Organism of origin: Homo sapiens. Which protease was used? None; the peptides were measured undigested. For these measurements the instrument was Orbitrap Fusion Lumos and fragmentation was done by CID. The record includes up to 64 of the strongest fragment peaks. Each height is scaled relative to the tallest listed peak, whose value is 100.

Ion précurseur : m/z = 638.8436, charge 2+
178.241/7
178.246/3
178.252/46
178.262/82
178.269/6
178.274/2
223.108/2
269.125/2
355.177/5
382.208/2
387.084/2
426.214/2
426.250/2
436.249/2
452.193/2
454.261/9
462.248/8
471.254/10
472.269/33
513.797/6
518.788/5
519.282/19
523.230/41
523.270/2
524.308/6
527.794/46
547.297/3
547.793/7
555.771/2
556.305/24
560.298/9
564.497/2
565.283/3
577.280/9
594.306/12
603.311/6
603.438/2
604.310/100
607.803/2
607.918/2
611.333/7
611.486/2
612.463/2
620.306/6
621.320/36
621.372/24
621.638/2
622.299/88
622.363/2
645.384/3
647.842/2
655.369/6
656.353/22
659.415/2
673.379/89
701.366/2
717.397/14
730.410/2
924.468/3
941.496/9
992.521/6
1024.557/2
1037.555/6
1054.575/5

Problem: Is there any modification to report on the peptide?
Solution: No modification to report.

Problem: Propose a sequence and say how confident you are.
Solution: QRFQLPGNIGF
Estimated probability: 0.99

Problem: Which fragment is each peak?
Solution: [(223.108, "y2"), (269.125, "int(PGN)"), (382.208, "int(LPGN)"), (462.248, "b8-H2O²⁺"), (471.254, "b8²⁺"), (518.788, "b9-H2O²⁺"), (519.282, "b9-NH3²⁺"), (527.794, "b9²⁺"), (547.297, "b10-H2O²⁺"), (547.793, "b10-NH3²⁺"), (556.305, "b10²⁺"), (560.298, "b4"), (604.310, "y6"), (645.384, "a5"), (655.369, "b5-H2O"), (656.353, "b5-NH3"), (673.379, "b5"), (717.397, "y7"), (924.468, "b8-NH3"), (941.496, "b8"), (992.521, "y9"), (1037.555, "b9-NH3"), (1054.575, "b9")]